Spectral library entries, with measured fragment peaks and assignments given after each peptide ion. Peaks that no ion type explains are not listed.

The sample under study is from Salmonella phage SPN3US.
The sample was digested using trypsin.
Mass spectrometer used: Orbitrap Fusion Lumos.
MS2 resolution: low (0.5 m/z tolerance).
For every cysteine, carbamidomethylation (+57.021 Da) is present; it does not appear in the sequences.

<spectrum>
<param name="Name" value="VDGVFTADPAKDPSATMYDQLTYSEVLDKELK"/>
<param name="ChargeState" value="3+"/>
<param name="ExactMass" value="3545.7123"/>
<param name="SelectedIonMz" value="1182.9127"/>
<peakList>
  <p mass_to_charge="120.05" intensity="19" ion="imm(F)"/>
  <p mass_to_charge="136.04" intensity="29" ion="imm(Y)"/>
  <p mass_to_charge="147.11" intensity="24" ion="y1+"/>
  <p mass_to_charge="215.05" intensity="28" ion="b2+"/>
  <p mass_to_charge="242.14" intensity="12" ion="y2-H2O+"/>
  <p mass_to_charge="244.15" intensity="32" ion="a3+"/>
  <p mass_to_charge="260.22" intensity="27" ion="y2+"/>
  <p mass_to_charge="272.04" intensity="100" ion="b3+"/>
  <p mass_to_charge="353.15" intensity="14" ion="b4-H2O+"/>
  <p mass_to_charge="371.14" intensity="50" ion="b4+"/>
  <p mass_to_charge="373.19" intensity="11" ion="y6++"/>
  <p mass_to_charge="389.27" intensity="21" ion="y3+"/>
  <p mass_to_charge="490.21" intensity="12" ion="a5+"/>
  <p mass_to_charge="517.26" intensity="51" ion="y4+"/>
  <p mass_to_charge="612.30" intensity="10" ion="y10++"/>
  <p mass_to_charge="632.21" intensity="33" ion="y5+"/>
  <p mass_to_charge="633.23" intensity="16" ion="y5+ isotope"/>
  <p mass_to_charge="662.30" intensity="13" ion="a7+"/>
  <p mass_to_charge="672.29" intensity="11" ion="b7-H2O+"/>
  <p mass_to_charge="690.27" intensity="13" ion="b7+"/>
  <p mass_to_charge="745.35" intensity="35" ion="y6+"/>
  <p mass_to_charge="783.36" intensity="10" ion="y13++"/>
  <p mass_to_charge="787.13" intensity="33" ion="b16++"/>
  <p mass_to_charge="805.35" intensity="32" ion="b8+"/>
  <p mass_to_charge="840.95" intensity="11" ion="y14++"/>
  <p mass_to_charge="844.38" intensity="26" ion="y7+"/>
  <p mass_to_charge="845.53" intensity="10" ion="y7+ isotope"/>
  <p mass_to_charge="973.41" intensity="24" ion="b10+ or y8+"/>
  <p mass_to_charge="1055.48" intensity="13" ion="b20++"/>
  <p mass_to_charge="1060.51" intensity="38" ion="y9+"/>
  <p mass_to_charge="1061.45" intensity="17" ion="y9+ isotope"/>
  <p mass_to_charge="1216.53" intensity="15" ion="b12+"/>
  <p mass_to_charge="1223.60" intensity="25" ion="y10+"/>
  <p mass_to_charge="1224.54" intensity="14" ion="y10+ isotope"/>
  <p mass_to_charge="1324.54" intensity="32" ion="y11+"/>
  <p mass_to_charge="1325.57" intensity="18" ion="y11+ isotope"/>
  <p mass_to_charge="1371.88" intensity="10" ion="y24++"/>
</peakList>
</spectrum>
Confidence in the match: 99%

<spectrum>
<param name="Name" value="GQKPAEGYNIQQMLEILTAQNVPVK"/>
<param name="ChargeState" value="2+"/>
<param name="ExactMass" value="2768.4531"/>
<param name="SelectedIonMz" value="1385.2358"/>
<peakList>
  <p mass_to_charge="129.11" intensity="44" ion="y1-H2O+"/>
  <p mass_to_charge="147.19" intensity="20" ion="y1+"/>
  <p mass_to_charge="169.12" intensity="12" ion="b2-NH3+"/>
  <p mass_to_charge="186.16" intensity="9" ion="b2+"/>
  <p mass_to_charge="246.23" intensity="8" ion="y2+"/>
  <p mass_to_charge="297.16" intensity="9" ion="b3-NH3+"/>
  <p mass_to_charge="314.13" intensity="7" ion="b3+"/>
  <p mass_to_charge="325.19" intensity="12" ion="y3-H2O+"/>
  <p mass_to_charge="343.20" intensity="100" ion="y3+"/>
  <p mass_to_charge="411.31" intensity="6" ion="b4+"/>
  <p mass_to_charge="442.25" intensity="16" ion="y4+"/>
  <p mass_to_charge="464.23" intensity="6" ion="b5-H2O+"/>
  <p mass_to_charge="482.18" intensity="10" ion="b5+"/>
  <p mass_to_charge="539.20" intensity="4" ion="y5-NH3+"/>
  <p mass_to_charge="556.28" intensity="10" ion="y5+"/>
  <p mass_to_charge="611.28" intensity="17" ion="b6+"/>
  <p mass_to_charge="668.29" intensity="5" ion="b7+"/>
  <p mass_to_charge="684.24" intensity="15" ion="y6+"/>
  <p mass_to_charge="685.37" intensity="5" ion="y6+ isotope"/>
  <p mass_to_charge="755.35" intensity="14" ion="y7+"/>
  <p mass_to_charge="831.23" intensity="8" ion="b8+"/>
  <p mass_to_charge="839.29" intensity="5" ion="y8-NH3+"/>
  <p mass_to_charge="856.35" intensity="27" ion="y8+"/>
  <p mass_to_charge="857.36" intensity="4" ion="y8+ isotope"/>
  <p mass_to_charge="945.28" intensity="8" ion="b9+"/>
  <p mass_to_charge="969.43" intensity="22" ion="y9+"/>
  <p mass_to_charge="970.51" intensity="7" ion="y9+ isotope"/>
  <p mass_to_charge="1030.37" intensity="4" ion="a10+"/>
  <p mass_to_charge="1058.39" intensity="10" ion="b10+"/>
  <p mass_to_charge="1082.53" intensity="8" ion="y10+"/>
  <p mass_to_charge="1186.35" intensity="5" ion="b11+"/>
  <p mass_to_charge="1211.52" intensity="9" ion="y11+"/>
  <p mass_to_charge="1228.55" intensity="9" ion="y22++"/>
  <p mass_to_charge="1324.63" intensity="5" ion="y12+"/>
</peakList>
</spectrum>
Confidence in the match: 99%

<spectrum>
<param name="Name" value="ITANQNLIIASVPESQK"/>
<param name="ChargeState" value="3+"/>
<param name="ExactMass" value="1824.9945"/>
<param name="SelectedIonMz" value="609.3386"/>
<peakList>
  <p mass_to_charge="491.66" intensity="11" ion="b9++"/>
  <p mass_to_charge="588.57" intensity="100" ion="y5+"/>
  <p mass_to_charge="589.57" intensity="9" ion="y5+ isotope"/>
  <p mass_to_charge="642.55" intensity="21" ion="b6+"/>
  <p mass_to_charge="687.50" intensity="10" ion="y6+"/>
  <p mass_to_charge="738.53" intensity="17" ion="b7-NH3+"/>
  <p mass_to_charge="755.55" intensity="30" ion="b7+"/>
  <p mass_to_charge="774.46" intensity="39" ion="y7+"/>
  <p mass_to_charge="775.58" intensity="5" ion="y7+ isotope"/>
  <p mass_to_charge="845.53" intensity="31" ion="y8+"/>
  <p mass_to_charge="846.54" intensity="5" ion="y8+ isotope"/>
  <p mass_to_charge="868.57" intensity="20" ion="b8+"/>
  <p mass_to_charge="958.57" intensity="29" ion="y9+"/>
</peakList>
</spectrum>
Confidence in the match: 99%

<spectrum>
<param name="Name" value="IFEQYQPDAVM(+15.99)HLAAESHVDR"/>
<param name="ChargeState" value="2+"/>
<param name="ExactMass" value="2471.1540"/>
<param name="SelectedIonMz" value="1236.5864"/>
<peakList>
  <p mass_to_charge="120.10" intensity="25" ion="imm(F)"/>
  <p mass_to_charge="175.18" intensity="100" ion="y1+"/>
  <p mass_to_charge="233.23" intensity="44" ion="a2+"/>
  <p mass_to_charge="261.05" intensity="76" ion="b2+"/>
  <p mass_to_charge="290.22" intensity="26" ion="y2+"/>
  <p mass_to_charge="371.12" intensity="14" ion="y3-H2O+"/>
  <p mass_to_charge="389.20" intensity="25" ion="y3+"/>
  <p mass_to_charge="390.30" intensity="46" ion="b3+"/>
  <p mass_to_charge="518.18" intensity="33" ion="b4+"/>
  <p mass_to_charge="526.28" intensity="26" ion="y4+"/>
  <p mass_to_charge="596.26" intensity="15" ion="y5-NH3+"/>
  <p mass_to_charge="613.24" intensity="70" ion="y5+"/>
  <p mass_to_charge="614.37" intensity="38" ion="y5+ isotope"/>
  <p mass_to_charge="681.34" intensity="37" ion="b5+"/>
  <p mass_to_charge="742.36" intensity="28" ion="y6+"/>
  <p mass_to_charge="781.30" intensity="17" ion="a6+"/>
  <p mass_to_charge="809.27" intensity="20" ion="b6+"/>
  <p mass_to_charge="884.35" intensity="32" ion="y8+"/>
  <p mass_to_charge="997.38" intensity="21" ion="y9+"/>
  <p mass_to_charge="1134.53" intensity="25" ion="y10+"/>
</peakList>
</spectrum>
Confidence in the match: 99%